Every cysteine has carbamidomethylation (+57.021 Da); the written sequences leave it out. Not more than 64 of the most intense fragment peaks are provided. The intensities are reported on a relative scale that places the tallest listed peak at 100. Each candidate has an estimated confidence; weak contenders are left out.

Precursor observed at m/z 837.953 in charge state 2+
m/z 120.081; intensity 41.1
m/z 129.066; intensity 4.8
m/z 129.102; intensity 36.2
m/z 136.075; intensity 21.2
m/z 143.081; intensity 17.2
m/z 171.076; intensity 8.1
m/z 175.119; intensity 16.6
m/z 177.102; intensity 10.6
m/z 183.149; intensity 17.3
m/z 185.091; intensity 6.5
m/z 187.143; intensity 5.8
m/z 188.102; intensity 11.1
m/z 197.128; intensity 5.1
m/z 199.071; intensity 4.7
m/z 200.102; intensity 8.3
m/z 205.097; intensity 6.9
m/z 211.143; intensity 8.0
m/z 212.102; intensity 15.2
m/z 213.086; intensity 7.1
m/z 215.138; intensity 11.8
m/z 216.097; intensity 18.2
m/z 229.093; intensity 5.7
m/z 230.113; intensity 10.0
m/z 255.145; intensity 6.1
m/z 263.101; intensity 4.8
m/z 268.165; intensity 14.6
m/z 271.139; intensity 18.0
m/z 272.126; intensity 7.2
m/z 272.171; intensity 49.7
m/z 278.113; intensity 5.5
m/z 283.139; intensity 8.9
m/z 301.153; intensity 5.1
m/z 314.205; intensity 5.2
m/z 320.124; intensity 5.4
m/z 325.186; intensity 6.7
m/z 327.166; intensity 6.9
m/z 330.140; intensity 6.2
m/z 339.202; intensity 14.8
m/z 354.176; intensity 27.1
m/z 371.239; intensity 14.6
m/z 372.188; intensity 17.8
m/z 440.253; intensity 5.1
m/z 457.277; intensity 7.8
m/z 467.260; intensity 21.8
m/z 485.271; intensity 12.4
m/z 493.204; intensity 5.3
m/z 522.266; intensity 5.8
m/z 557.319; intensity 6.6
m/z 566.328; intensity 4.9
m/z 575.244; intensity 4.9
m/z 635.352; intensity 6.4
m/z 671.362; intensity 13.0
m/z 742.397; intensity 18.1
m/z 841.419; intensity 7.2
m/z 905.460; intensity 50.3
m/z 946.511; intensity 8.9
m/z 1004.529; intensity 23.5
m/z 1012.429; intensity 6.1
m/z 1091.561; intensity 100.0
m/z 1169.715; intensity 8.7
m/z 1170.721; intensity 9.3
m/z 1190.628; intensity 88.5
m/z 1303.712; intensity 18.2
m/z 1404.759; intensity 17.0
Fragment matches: 136.075: imm. Y; 143.081: b2; 175.119: y1; 187.143: internal-TL-28; 197.128: internal-VP; 200.102: internal-AQ; 212.102: internal-QT-18; 215.138: internal-TL; 230.113: internal-QT; 255.145: y2-17; 271.139: b3; 272.171: y2; 314.205: internal-TLV; 354.176: b4-18; 371.239: y3; 372.188: b4; 457.277: a5; 467.260: b5-18; 485.271: b5; 557.319: y4; 566.328: b6-18; 742.397: y6; 905.460: y7; 1004.529: b10; 1091.561: y9; 1190.628: y10; 1303.712: y11; 1404.759: y12
Possible identities:
- AAQTLVSVYANWVPR: 99%
Calculated mass: 1673.8889 Da
Backbone bonds with an ion: 12 of 14
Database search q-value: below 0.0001
Source protein: UDP-glucose 6-dehydrogenase (PTTT1_LOCUS43523, A0A8J9SGH1)
Residues: 161-175
Species: Phaeodactylum tricornutum
Order taken from the database: S7-V8

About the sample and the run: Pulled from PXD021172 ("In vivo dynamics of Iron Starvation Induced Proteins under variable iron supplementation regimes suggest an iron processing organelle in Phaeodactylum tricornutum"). The sample derives from Phaeodactylum tricornutum. Conditions of this sample: material: cells. Protein cleavage by trypsin. The instrument was Q Exactive Plus.